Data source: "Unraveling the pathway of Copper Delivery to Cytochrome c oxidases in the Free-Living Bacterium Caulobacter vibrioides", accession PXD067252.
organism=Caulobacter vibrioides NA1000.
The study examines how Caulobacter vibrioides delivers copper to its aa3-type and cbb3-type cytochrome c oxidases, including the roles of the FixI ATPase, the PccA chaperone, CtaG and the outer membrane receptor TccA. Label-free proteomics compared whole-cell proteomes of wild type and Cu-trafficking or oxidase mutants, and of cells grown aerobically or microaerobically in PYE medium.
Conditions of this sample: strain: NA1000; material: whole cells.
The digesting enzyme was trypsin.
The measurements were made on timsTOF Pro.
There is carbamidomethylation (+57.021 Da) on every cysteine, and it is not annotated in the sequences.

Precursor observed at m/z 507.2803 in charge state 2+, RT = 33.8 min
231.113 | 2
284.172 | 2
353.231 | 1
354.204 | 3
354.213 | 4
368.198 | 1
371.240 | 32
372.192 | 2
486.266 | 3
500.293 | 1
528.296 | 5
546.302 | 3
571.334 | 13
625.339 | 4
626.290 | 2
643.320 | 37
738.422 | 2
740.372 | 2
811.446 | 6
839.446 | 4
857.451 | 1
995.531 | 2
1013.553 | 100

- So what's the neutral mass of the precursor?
  Multiplying (m/z − 1.00728) by 2 gives a neutral mass of 1012.546 Da.

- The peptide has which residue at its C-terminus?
  Arginine [R].

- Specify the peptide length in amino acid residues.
  8 amino acid residues.

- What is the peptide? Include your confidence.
  #1 [Gln->pyro-Glu]-QFLRDPVR: almost certain, 99%

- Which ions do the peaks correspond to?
  * 231.113 = a_2+
* 353.231 = y_3-H2O+
* 354.213 = y_3-NH3+
* 371.240 = y_3+
* 372.192 = b_3+
* 486.266 = y_4+
* 528.296 = b_4+
* 625.339 = y_5-NH3+
* 626.290 = b_5-NH3+
* 643.320 = b_5+
* 738.422 = y_6-NH3+
* 740.372 = b_6+
* 811.446 = a_7+
* 839.446 = b_7+
* 1013.553 = p+

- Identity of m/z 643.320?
  At m/z 643.320: b_5+, corresponding to the first 5 residues (QFLRD), charge 1+.